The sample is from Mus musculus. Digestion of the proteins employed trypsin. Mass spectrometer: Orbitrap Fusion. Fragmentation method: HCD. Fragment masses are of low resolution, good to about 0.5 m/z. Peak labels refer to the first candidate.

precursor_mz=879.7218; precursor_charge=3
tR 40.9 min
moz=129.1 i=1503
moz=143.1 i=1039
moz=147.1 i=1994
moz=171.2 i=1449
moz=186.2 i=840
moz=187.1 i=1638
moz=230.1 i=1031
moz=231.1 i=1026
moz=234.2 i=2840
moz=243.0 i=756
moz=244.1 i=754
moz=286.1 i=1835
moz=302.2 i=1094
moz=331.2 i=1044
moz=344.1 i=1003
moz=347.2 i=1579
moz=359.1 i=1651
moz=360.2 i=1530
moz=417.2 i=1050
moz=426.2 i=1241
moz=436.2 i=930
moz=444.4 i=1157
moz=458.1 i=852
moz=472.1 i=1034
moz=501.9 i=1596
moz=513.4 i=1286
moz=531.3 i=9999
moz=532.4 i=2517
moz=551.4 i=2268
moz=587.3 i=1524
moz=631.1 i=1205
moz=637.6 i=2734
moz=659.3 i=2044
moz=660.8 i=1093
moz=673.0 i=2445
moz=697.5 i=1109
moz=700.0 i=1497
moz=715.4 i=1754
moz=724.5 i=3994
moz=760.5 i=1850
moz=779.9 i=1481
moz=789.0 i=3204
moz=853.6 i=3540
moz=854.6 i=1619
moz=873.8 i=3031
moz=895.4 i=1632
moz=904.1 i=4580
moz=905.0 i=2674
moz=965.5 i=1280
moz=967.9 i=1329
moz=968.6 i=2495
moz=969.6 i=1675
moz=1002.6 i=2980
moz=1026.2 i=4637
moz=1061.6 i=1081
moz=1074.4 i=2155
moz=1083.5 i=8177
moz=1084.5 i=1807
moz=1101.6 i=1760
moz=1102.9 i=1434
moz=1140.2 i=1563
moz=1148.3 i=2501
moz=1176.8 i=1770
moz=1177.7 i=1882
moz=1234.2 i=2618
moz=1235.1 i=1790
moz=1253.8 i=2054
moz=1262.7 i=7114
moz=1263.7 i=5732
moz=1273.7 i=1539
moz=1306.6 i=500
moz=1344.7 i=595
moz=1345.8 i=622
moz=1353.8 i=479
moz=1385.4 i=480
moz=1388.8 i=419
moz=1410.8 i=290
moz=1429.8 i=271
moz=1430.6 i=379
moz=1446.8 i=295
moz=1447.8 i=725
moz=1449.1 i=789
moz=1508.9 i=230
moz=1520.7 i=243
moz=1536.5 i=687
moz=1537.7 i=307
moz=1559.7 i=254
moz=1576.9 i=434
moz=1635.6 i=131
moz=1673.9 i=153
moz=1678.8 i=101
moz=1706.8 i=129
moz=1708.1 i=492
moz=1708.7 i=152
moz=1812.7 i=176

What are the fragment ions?
y1-H2O at 129.1 | a2 at 143.1 | y1 at 147.1 | b2 at 171.2 | y2 at 234.2 | b3 at 286.1 | y3 at 347.2 | y4-NH3 at 417.2 | b5 at 472.1 | y9++ at 501.9 | y5-H2O at 513.4 | y5 at 531.3 | y5 13C at 532.4 | y10++ at 551.4 | b6 at 587.3 | y12++ at 637.6 | y6 at 659.3 | y13++ at 673.0 | y14-H2O++ at 715.4 | y14++ at 724.5 | y7 at 760.5 | y15-H2O++ at 779.9 | y15++ at 789.0 | y16++ at 853.6 | p-H2O+++ at 873.8 | y17++ at 904.1 | y18++ at 968.6 | y9 at 1002.6 | y19++ at 1026.2 | y20++ at 1083.5 | y10 at 1101.6 | b21++ at 1102.9 | y21++ at 1148.3 | y22++ at 1176.8 | y23++ at 1234.2 | y24++ at 1262.7 | y12 at 1273.7 | y13 at 1344.7 | y13 13C at 1345.8 | y14-H2O at 1429.8 | y14 at 1447.8 | b15 at 1536.5 | b15 13C at 1537.7 | y15-NH3 at 1559.7 | y15 at 1576.9 | b16 at 1635.6

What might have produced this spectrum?
IGDGEDDETEECAGDVNQTKPSLSK (prob. 99%)

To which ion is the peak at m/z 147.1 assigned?
The ion y1 gives the peak at m/z 147.1; it corresponds to the last residue (K), charge 1+.

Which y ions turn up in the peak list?
y1, y2, y3, y5, y6, y7, y9, y10, y12, y13, y14, y15, y16, y17, y18, y19, y20, y21, y22, y23 and y24.